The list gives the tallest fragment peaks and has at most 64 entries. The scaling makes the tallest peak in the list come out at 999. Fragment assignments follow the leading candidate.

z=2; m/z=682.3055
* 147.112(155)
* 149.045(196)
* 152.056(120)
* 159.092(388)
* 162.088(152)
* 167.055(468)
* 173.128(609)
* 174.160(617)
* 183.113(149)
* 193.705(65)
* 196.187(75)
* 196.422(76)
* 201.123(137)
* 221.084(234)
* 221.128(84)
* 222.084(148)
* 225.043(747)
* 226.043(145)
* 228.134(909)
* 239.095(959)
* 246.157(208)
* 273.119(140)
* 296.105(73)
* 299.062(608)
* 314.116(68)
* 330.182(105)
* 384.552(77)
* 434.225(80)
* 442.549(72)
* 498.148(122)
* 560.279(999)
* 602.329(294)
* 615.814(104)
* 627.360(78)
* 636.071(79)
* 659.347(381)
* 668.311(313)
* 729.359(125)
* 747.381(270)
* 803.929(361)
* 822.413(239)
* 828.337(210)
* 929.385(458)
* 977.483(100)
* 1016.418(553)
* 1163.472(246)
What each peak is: 147.112 y1, 668.311 y6, 828.337 y7, 929.385 y8, 1016.418 y9, 1163.472 y10, 201.123 b2, 183.113 b2-H2O, 330.182 b3-H2O, 173.128 a2
Top candidate: VTFSTC(cam)GADFMK [very strong, 99%]
Calculated mass: 1362.5948 Da | Error: +1.2 ppm | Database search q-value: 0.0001 | Protein match: RNA helicase (let-355, O01598) | Measured neutral mass: 1362.596 Da

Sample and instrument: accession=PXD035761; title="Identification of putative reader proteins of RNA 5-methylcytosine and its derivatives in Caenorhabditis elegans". The biological material was derived from Caenorhabditis elegans. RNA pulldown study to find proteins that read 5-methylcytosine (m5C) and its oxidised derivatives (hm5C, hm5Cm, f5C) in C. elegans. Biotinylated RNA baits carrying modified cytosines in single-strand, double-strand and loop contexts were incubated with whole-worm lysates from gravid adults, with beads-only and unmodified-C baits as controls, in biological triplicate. Sample conditions: material: whole worm lysate, RNA bait pulldown; time: gravid adult; medium: NGM plates with E. coli HB101. Enzyme: trypsin. Acquired on Q Exactive. Charge deconvolution was applied to those fragments whose charge was readable.